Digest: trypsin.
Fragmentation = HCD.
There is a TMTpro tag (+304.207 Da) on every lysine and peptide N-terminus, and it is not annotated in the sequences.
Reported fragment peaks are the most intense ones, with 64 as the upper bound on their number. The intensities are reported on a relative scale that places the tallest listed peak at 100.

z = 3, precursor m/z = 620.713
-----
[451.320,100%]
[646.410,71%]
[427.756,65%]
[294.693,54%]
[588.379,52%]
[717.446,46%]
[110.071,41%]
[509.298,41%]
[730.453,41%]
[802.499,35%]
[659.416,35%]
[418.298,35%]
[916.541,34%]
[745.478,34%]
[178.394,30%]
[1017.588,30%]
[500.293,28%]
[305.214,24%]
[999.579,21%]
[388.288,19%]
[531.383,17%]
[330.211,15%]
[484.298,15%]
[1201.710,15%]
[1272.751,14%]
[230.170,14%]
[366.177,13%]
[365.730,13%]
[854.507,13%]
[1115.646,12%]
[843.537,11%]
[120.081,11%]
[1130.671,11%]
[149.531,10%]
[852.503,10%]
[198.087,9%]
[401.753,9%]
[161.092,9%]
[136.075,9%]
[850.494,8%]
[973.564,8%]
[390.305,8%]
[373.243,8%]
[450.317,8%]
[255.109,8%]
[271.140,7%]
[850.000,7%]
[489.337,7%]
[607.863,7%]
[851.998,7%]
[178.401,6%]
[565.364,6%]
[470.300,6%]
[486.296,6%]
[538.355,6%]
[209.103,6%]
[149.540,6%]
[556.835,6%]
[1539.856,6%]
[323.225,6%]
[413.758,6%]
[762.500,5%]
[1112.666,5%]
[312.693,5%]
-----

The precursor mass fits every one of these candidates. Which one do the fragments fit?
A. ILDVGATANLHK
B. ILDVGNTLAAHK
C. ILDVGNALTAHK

Best fit: B

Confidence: 0.99
Peak identities:
451.32 y1
588.38 y2
294.69 y2 2+
659.42 y3
330.21 y3 2+
730.45 y4
365.73 y4 2+
843.54 y5
1115.65 y8
607.86 y9 2+
418.30 b1
531.38 b2
646.41 b3
745.48 b4
802.50 b5
916.54 b6
1017.59 b7
1130.67 b8
1201.71 b9
1272.75 b10
413.76 y5-NH3 2+
999.58 b7-H2O
1112.67 b8-H2O
390.31 a1
209.10 AH internal
271.14 VGN internal
110.07 imm(H)
305.21 cleaved tag